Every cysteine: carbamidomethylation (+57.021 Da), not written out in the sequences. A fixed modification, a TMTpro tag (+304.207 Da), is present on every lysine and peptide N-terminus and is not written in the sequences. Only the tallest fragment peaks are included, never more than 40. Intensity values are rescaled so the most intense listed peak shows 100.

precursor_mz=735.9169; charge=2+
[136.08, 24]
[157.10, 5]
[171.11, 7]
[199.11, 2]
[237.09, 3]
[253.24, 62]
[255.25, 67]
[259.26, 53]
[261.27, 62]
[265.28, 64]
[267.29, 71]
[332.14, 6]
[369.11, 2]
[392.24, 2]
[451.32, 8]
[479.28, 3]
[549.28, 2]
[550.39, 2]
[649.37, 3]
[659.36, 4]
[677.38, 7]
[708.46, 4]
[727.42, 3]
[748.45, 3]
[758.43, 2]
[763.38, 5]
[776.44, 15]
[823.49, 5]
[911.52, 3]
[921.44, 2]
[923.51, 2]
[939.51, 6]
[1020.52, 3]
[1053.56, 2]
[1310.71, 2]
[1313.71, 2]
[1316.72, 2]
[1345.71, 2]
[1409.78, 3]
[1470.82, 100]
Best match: DEVDSAVK [high]
PTMs: only the fixed ones; Formula: C51[13C]14H109N11[15N]4O22; Calculated monoisotopic mass: 1469.8223 Da; Precursor error: -2.1 ppm; Share of listed intensity explained: 21%; Backbone bonds with an ion: 5 of 7; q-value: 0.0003; Taxon: Cricetulus griseus; Measured neutral mass: 1469.819 Da
Matched peaks: a1+ = 392.24 | y1+ = 451.32 | b2+ = 549.28 | y2+ = 550.39 | y4+ = 708.46 | b4+ = 763.38 | y5+ = 823.49 | b6+ = 921.44 | b7+ = 1020.52 | p+ = 1470.82

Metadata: The sample originates from Cricetulus griseus. The study examines how S-sulfocysteine, a cysteine derivative used in feeds, is taken up and metabolized by antibody-producing CHO-K1 GS cells during a fed-batch process. Cells fed cysteine or S-sulfocysteine were sampled over culture days for metabolomics and TMT-based proteomics. These runs are high-pH fractions of one TMT-multiplexed day-10 proteome sample. Sample details: run type: fraction series; strain: CHO-K1 GS; material: cells; extract: tryptic peptides, high pH reversed-phase fraction; fraction: fraction 1. The digest was prepared with trypsin. Instrument used: timsTOF Pro.